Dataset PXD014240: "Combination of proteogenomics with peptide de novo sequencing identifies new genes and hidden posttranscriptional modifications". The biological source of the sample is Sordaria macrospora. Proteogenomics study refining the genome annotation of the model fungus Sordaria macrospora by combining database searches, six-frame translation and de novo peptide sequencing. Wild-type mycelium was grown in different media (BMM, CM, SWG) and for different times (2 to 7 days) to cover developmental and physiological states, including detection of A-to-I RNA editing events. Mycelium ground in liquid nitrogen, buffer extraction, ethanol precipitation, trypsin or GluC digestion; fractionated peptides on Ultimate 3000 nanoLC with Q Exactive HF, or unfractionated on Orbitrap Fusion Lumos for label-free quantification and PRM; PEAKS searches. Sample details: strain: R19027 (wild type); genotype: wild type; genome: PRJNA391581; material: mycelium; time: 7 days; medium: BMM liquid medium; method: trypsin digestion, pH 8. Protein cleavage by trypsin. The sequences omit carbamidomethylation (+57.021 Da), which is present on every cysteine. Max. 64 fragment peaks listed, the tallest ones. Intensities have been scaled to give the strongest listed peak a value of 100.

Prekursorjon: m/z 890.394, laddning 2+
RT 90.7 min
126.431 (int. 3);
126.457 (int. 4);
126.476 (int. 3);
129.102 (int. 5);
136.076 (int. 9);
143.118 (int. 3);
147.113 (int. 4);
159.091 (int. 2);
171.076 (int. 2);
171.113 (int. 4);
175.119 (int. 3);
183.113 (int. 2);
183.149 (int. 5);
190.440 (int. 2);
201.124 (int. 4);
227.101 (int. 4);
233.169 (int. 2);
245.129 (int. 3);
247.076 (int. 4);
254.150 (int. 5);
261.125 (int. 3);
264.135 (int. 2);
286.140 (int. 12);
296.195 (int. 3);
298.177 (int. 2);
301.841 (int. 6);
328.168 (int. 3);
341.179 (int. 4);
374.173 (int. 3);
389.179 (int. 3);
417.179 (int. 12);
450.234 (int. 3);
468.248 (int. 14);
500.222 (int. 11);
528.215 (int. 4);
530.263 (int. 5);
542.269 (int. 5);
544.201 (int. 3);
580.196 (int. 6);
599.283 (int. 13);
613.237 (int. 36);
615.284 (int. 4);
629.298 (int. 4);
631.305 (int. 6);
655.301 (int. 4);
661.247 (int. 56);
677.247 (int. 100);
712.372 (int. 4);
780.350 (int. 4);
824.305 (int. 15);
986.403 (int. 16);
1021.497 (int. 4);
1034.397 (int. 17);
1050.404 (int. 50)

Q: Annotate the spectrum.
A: 580.196 = y5 | 677.247 = y6 +P | 824.305 = y7 +F | 1050.404 = y9 +PE | 171.113 = b2 +AV | 286.140 = b3 +D | 417.179 = b4 +M | 530.263 = b5 +I | 631.305 = b6 +T | 986.403 = y9-CH4SO | 712.372 = b7-H2O | 143.118 = a2 | 183.113 = int. TV-H2O | 201.124 = int. TV | 227.101 = int. PE | 245.129 = int. MI | 247.076 = int. DM | 298.177 = int. TVP | 374.173 = int. PEF

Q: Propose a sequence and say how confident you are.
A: {"AVDMITVPEFPPSM(ox)DD": "99%"}

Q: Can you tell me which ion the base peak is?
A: At m/z 677.247 the ion is y6, which denotes the last 6 residues (PPSMDD), charge 1+.

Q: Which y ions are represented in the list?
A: y5, y6, y7 and y9.

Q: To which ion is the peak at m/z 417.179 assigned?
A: At m/z 417.179 the ion is b4, which denotes the first 4 residues (AVDM), charge 1+.